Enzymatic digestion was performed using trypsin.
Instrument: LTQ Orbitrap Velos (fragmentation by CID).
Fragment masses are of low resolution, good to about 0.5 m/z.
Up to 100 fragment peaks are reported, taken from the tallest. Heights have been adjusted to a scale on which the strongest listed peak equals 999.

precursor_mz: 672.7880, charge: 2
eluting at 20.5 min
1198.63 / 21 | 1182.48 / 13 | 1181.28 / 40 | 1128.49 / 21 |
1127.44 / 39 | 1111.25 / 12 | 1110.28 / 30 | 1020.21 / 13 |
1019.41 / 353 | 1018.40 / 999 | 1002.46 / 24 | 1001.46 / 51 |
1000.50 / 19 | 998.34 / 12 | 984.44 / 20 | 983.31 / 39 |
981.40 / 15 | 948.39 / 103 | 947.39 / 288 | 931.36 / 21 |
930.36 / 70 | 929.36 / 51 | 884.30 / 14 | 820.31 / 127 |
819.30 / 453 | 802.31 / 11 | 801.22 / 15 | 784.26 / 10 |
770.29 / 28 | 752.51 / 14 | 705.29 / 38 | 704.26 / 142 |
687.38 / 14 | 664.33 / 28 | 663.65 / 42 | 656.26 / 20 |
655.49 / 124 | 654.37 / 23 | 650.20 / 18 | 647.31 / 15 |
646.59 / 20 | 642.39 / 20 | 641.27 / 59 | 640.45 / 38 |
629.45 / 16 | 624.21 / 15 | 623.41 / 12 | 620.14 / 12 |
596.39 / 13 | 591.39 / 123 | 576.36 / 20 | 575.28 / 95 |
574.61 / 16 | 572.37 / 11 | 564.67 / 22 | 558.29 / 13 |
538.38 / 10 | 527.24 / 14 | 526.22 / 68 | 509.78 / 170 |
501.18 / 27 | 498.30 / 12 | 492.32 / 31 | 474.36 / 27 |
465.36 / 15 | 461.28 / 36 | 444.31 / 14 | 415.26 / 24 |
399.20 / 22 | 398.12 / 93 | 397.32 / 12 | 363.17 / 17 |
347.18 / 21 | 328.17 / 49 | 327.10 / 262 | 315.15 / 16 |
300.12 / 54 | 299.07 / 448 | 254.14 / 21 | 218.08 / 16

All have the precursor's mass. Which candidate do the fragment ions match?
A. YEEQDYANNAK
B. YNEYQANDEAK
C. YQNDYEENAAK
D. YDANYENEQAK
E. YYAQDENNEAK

E, YYAQDENNEAK.

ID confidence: 99%
Marked peaks:
a2 299.07
b2 327.10
y3 347.18
b3 398.12
b3 M+1 399.20
y4 461.28
y8²⁺ 474.36
y9²⁺ 509.78
b4 526.22
b4 M+1 527.24
y5 575.28
y5 M+1 576.36
y10²⁺ 591.39
b5 641.27
b5 M+1 642.39
y6 704.26
y6 M+1 705.29
b6 770.29
y7 819.30
y7 M+1 820.31
y8-H2O 929.36
y8-NH3 930.36
y8-NH3 M+1 931.36
y8 947.39
y8 M+1 948.39
y9-NH3 1001.46
y9-NH3 M+1 1002.46
y9 1018.40
y9 M+1 1019.41
b9-NH3 1110.28
b9-NH3 M+1 1111.25
b9 1127.44
b9 M+1 1128.49